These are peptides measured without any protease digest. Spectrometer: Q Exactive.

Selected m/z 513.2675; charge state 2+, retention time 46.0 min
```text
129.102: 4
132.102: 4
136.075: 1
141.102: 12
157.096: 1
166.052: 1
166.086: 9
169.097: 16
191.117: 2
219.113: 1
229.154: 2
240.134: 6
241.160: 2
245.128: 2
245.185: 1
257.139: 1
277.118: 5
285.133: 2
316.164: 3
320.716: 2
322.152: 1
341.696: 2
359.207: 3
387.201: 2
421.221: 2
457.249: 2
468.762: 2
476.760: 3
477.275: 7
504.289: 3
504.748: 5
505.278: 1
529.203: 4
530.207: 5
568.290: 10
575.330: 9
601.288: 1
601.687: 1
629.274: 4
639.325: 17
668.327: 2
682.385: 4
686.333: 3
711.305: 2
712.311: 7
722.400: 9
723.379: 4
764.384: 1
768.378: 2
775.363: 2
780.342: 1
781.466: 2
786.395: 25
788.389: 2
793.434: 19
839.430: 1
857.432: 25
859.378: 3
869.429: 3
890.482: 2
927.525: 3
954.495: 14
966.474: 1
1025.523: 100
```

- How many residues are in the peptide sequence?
  Number of residues: 9.

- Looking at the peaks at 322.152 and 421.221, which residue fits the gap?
  Delta = 99.069; match: valine (V) (residue mass 99.068).

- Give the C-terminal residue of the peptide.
  Methionine, M.

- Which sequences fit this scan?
    APAFAFVRM[+15.9949] (confidence 99%)

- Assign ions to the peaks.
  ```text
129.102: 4 ?
132.102: 4 ?
136.075: 1 ?
141.102: 12 a2+
157.096: 1 ?
166.052: 1 y1+
166.086: 9 ?
169.097: 16 b2+
191.117: 2 ?
219.113: 1 ?
229.154: 2 ?
240.134: 6 b3+
241.160: 2 ?
245.128: 2 ?
245.185: 1 ?
257.139: 1 ?
277.118: 5 ?
285.133: 2 ?
316.164: 3 internal PAF
320.716: 2 ?
322.152: 1 y2+
341.696: 2 ?
359.207: 3 a4+
387.201: 2 b4+
421.221: 2 y3+
457.249: 2 ?
468.762: 2 ?
476.760: 3 ?
477.275: 7 ?
504.289: 3 y4-CH4SO+
504.748: 5 parent-NH3++
505.278: 1 ?
529.203: 4 ?
530.207: 5 ?
568.290: 10 y4+
575.330: 9 y5-CH4SO+
601.288: 1 ?
601.687: 1 ?
629.274: 4 ?
639.325: 17 y5+
668.327: 2 ?
682.385: 4 ?
686.333: 3 ?
711.305: 2 ?
712.311: 7 ?
722.400: 9 y6-CH4SO+
723.379: 4 ?
764.384: 1 ?
768.378: 2 ?
775.363: 2 ?
780.342: 1 ?
781.466: 2 ?
786.395: 25 y6+
788.389: 2 ?
793.434: 19 y7-CH4SO+
839.430: 1 ?
857.432: 25 y7+
859.378: 3 ?
869.429: 3 ?
890.482: 2 y8-CH4SO+
927.525: 3 ?
954.495: 14 y8+
966.474: 1 ?
1025.523: 100 parent+
```

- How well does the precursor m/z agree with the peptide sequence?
  The error is +3.9 ppm relative to the theoretical m/z of 513.2655.

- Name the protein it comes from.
  Up-regulator of cell proliferation (URGCP, Q8TCY9), residues 260 to 268.

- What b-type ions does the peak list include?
  b2, b3 and b4.

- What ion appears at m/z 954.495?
  The identity of the m/z 954.495 peak is y8+: the last 8 residues (PAFAFVRM), charge 1+.